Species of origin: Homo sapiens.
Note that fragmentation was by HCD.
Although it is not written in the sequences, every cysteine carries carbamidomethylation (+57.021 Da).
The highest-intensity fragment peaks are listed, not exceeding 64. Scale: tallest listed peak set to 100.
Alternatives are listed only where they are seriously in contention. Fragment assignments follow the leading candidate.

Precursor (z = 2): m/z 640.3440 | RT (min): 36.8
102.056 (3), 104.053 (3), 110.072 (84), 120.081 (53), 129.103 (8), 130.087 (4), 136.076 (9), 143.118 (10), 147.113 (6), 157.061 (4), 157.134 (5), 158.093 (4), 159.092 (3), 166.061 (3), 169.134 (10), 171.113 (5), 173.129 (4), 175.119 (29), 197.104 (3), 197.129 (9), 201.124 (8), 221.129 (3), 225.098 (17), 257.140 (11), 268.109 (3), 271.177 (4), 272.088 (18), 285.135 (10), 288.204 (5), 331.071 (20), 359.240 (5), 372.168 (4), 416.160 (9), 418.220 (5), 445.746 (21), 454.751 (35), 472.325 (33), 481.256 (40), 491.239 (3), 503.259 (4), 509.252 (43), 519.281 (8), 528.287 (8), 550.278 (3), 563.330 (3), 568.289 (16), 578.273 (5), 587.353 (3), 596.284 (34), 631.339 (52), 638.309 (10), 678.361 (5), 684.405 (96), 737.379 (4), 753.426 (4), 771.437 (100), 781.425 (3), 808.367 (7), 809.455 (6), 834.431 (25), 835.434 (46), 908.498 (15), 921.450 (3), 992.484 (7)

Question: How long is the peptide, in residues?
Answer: 11 amino acid residues.

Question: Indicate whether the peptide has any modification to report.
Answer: Yes; cyclisation to pyroglutamate on the N-terminus.

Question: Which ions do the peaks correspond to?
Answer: 175.119 y1; 288.204 y2; 359.240 y3; 472.325 y4; 587.353 y5; 684.405 y6; 771.437 y7; 908.498 y8; 454.751 y8++; 528.287 y9++; 509.252 b4; 596.284 b5; 808.367 b7; 921.450 b8; 992.484 b9; 158.093 y1-NH3; 271.177 y2-NH3; 753.426 y7-H2O; 445.746 y8-H2O++; 519.281 y9-H2O++; 491.239 b4-H2O; 578.273 b5-H2O; 197.129 a2; 481.256 a4; 568.289 a5; 631.339 precursor-H2O++; 197.104 internal HS-CO; 225.098 internal HS; 257.140 internal FH-CO; 285.135 internal FH; 372.168 internal FHS; 110.072 imm H; 120.081 imm F

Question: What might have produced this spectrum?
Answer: [Gln->pyro-Glu]-QIFHSPDLAIR [0.99]